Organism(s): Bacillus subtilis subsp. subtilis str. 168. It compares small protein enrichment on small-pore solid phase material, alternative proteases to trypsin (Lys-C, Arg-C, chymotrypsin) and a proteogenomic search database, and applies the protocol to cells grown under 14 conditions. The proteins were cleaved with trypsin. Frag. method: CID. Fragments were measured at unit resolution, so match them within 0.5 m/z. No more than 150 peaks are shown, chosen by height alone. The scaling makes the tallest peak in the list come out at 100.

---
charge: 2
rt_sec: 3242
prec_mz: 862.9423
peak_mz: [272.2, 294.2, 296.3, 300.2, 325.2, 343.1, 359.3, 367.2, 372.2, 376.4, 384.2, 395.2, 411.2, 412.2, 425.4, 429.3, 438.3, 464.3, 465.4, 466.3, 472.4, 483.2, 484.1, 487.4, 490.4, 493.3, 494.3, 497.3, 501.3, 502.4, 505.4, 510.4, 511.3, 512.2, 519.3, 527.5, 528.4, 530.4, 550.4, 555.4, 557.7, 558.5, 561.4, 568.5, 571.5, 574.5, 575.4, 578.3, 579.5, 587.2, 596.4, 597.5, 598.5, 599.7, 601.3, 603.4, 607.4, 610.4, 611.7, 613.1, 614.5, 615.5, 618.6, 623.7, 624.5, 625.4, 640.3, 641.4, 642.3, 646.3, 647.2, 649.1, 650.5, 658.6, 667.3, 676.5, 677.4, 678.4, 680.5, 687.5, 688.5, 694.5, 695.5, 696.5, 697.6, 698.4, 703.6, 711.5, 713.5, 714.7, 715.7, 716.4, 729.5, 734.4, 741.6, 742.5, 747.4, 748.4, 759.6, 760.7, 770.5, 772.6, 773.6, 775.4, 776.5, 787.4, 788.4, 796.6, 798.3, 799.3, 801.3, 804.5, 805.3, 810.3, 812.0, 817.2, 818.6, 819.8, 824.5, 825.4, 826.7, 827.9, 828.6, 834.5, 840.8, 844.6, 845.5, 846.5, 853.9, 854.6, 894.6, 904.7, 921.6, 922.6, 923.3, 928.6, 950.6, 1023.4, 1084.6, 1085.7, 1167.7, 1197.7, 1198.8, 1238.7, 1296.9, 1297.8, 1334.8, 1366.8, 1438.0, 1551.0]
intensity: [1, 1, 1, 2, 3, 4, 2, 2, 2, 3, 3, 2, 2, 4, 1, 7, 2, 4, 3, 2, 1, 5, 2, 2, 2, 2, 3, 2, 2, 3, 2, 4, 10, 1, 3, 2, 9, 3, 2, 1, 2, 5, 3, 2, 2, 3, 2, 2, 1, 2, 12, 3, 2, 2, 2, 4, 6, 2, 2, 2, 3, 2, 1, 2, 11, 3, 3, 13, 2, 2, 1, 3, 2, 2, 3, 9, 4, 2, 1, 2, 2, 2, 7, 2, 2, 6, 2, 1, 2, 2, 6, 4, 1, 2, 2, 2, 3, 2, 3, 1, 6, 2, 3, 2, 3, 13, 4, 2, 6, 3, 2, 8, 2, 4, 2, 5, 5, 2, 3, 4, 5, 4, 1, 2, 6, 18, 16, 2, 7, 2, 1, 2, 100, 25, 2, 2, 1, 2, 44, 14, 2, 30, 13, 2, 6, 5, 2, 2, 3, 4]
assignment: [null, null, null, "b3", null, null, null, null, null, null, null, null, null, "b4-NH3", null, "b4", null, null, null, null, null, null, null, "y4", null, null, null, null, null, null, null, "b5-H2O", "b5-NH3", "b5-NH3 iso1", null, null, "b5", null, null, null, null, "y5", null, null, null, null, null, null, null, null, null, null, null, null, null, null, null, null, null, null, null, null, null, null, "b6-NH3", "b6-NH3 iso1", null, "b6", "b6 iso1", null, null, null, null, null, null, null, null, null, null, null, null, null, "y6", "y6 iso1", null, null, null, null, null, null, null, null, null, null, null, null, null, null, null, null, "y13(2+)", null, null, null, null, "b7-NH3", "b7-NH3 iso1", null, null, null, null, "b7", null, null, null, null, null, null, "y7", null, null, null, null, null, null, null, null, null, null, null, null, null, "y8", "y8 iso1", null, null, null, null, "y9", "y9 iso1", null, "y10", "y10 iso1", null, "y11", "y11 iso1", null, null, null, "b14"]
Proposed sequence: [Carbamidomethyl]-GANEVLYPEHAQALR (25%); else GANE[Carbamidomethyl]VLYPEHAQALR (5%)
Too few site-determining ions to place the modification firmly.